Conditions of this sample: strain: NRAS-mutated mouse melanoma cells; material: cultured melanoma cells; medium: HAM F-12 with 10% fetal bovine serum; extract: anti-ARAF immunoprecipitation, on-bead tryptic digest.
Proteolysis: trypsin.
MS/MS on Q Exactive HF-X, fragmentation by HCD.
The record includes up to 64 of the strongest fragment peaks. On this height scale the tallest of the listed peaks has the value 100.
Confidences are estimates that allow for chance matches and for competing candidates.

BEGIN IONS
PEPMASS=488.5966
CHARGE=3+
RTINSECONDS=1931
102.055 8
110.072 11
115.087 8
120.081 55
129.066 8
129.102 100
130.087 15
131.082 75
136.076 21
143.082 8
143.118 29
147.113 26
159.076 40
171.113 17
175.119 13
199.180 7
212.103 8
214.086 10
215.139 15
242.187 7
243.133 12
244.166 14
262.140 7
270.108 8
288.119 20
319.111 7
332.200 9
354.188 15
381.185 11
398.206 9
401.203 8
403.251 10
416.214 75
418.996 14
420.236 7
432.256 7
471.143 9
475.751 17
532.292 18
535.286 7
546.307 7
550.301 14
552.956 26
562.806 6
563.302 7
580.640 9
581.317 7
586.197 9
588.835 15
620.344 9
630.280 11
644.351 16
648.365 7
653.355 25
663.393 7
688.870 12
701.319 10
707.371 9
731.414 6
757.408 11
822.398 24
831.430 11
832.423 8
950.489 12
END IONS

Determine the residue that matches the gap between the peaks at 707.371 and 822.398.
The gap equals 115.027 and corresponds to aspartate (D), which has a residue mass of 115.027.

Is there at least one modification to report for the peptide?
Negative.

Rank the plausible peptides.
1. SAELLKDYKPGDK - 99%

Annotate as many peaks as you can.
{"y1": 147.113, "y2": 262.140, "y4": 416.214, "y6": 707.371, "y6++": 354.188, "y7": 822.398, "y8": 950.489, "y8++": 475.751, "y9++": 532.292, "y10++": 588.835, "y11++": 653.355, "y12++": 688.870, "b2": 159.076, "b3": 288.119, "b4": 401.203, "b7": 757.408, "y1-H2O": 129.102, "y1-NH3": 130.087, "y4-H2O": 398.206, "y11-H2O++": 644.351, "b3-H2O": 270.108, "a2": 131.082, "internal EL-CO": 215.139, "internal LK": 242.187, "internal EL": 243.133, "internal KDYK": 535.286, "imm E": 102.055, "imm Y": 136.076}